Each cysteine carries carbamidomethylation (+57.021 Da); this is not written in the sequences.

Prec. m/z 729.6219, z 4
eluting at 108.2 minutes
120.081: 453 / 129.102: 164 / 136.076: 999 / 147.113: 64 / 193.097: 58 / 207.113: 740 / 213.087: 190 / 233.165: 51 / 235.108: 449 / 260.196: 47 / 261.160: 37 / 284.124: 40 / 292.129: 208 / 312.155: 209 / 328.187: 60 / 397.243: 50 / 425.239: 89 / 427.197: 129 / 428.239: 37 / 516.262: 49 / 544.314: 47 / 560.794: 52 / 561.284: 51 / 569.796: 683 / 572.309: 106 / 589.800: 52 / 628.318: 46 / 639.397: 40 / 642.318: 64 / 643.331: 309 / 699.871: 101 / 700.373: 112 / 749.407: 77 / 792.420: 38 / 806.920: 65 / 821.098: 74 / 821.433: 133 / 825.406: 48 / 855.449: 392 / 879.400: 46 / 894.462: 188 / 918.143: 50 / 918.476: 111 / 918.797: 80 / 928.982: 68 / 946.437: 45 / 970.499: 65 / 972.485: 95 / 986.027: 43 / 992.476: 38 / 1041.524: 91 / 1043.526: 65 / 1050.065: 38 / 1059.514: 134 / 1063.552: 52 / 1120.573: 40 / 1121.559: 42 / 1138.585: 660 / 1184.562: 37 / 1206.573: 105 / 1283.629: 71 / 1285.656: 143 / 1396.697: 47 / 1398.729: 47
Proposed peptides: {"YAGYSFEKLFPDVLFPADSEHNKLK": "secure, 99%"}
Modified residues: none | Formula: C138H199N31O39 | Theoretical neutral mass: 2914.4541 Da | Intensity explained: 88% | Cleavages seen: 18 of 24 | From protein: Mitogen-activated protein kinase 8 (MAPK8, P45983) | Position in protein: 266-290 | Organism: Homo sapiens | Observed mass: 2914.458 Da | Order not shown by the fragments: S5-K8, S19-E20, H21-K23
Peak assignments:
- 147.11: y1
- 260.20: y2
- 639.40: y5
- 428.24: y7++
- 970.50: y8
- 1041.52: y9
- 1138.59: y10
- 569.80: y10++
- 1285.66: y11
- 643.33: y11++
- 1398.73: y12
- 699.87: y12++
- 749.41: y13++
- 806.92: y14++
- 855.45: y15++
- 928.98: y16++
- 821.10: y21+++
- 894.46: y23+++
- 918.14: y24+++
- 235.11: b2
- 292.13: b3
- 946.44: b8
- 1059.51: b9
- 1206.57: b10
- 129.10: y1-H2O
- 1120.57: y10-H2O
- 1121.56: y10-NH3
- 560.79: y10-H2O++
- 561.28: y10-NH3++
- 207.11: a2
- 972.49: prec+++
- 213.09: int PD
- 233.17: int LF-CO
- 261.16: int LF
- 284.12: int PAD
- 312.16: int PDV
- 328.19: int DVL
- 425.24: int PDVL
- 572.31: int PDVLF
- 120.08: F immonium
- 136.08: Y immonium
- 700.37: y12++ 13C
- 821.43: y21+++ 13C
- 918.48: y24+++ 13C

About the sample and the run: Taxonomy: Homo sapiens. Sample conditions: material: cultured breast cancer cells. For digestion, trypsin was used. Ion dissociation was performed by HCD.